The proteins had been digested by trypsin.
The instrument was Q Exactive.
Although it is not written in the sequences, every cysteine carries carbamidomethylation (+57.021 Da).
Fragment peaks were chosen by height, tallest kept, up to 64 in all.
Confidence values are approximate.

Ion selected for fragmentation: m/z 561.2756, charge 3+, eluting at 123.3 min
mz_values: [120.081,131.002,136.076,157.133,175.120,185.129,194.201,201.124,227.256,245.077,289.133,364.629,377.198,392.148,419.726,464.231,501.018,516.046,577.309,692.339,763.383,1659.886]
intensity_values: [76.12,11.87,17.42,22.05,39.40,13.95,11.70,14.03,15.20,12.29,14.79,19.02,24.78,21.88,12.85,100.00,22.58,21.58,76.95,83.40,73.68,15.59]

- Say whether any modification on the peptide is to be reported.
  Negative.

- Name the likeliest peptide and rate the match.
  FDEIETALADLSAMR, confident, 99%

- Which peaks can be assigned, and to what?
  175.120,y(1)
377.198,y(3)
464.231,y(4)
577.309,y(5)
692.339,y(6)
763.383,y(7)
392.148,b(3)
289.133,y(2)-NH3
157.133,AL-CO internal
185.129,AL internal
201.124,LS internal
245.077,DE internal
120.081,imm F

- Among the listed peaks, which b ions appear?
  b3.

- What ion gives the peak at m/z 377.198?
  You are looking at y(3) at m/z 377.198, which corresponds to the last 3 residues (AMR), charge 1+.

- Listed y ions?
  y1, y3, y4, y5, y6 and y7.

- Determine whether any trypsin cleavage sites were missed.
  The peptide contains none.